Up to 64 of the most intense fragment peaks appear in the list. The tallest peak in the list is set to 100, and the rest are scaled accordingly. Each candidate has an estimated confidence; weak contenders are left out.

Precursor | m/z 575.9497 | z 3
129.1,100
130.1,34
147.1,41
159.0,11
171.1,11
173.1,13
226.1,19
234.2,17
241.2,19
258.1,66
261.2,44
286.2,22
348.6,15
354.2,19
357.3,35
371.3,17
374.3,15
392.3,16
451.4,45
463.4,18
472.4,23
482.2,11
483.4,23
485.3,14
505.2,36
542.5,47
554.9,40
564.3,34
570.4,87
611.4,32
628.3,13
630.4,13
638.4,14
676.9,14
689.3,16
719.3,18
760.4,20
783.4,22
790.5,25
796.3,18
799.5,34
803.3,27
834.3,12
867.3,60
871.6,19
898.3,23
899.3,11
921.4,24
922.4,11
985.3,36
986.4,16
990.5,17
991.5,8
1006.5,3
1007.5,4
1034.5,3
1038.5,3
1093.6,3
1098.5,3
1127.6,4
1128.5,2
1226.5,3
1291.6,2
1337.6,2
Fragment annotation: 147.1 (y1 +K) | 261.2 (y2 +N) | 374.3 (y3 +I) | 505.2 (y4 +M) | 783.4 (y6 +MM(ox)) | 392.3 (y6²⁺) | 898.3 (y7 +D) | 985.3 (y8 +S) | 1098.5 (y9 +L) | 1226.5 (y10 +Q) | 799.5 (y13²⁺ +NKE) | 628.3 (b5) | 472.4 (b8²⁺ +LSD) | 611.4 (b10²⁺ +MM(ox)) | 676.9 (b11²⁺ +M) | 129.1 (y1-H2O) | 1337.6 (y11-H2O) | 226.1 (b2-NH3) | 354.2 (b3-NH3) | 482.2 (b4-H2O) | 463.4 (b8-H2O²⁺) | 371.3 (b6²⁺ or b3) | 790.5 (b13²⁺ or y13-H2O²⁺) | 899.3 (y7 M+1) | 986.4 (y8 M+1)
Likeliest peptide: KNKEQLSDMM(ox)MINK [low, 50%] or KNKEQLSDM(ox)MMINK [low, 45%]
Protein: Ras GTPase-activating-like protein IQGAP1 (IQGAP1, P46940)
Protein positions: 940-953
Taxon: Homo sapiens
Observed mass: 1724.827 Da

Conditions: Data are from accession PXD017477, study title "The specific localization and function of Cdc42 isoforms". Species sampled: Homo sapiens. Sample conditions: strain: HEK; material: cell lysate; extract: GFP-Trap immunoprecipitation, on-bead trypsin/LysC digest; time: 2 days after transfection. Protease: trypsin. These are HCD spectra acquired on Orbitrap Fusion. Fragments were measured at unit resolution, so match them within 0.5 m/z.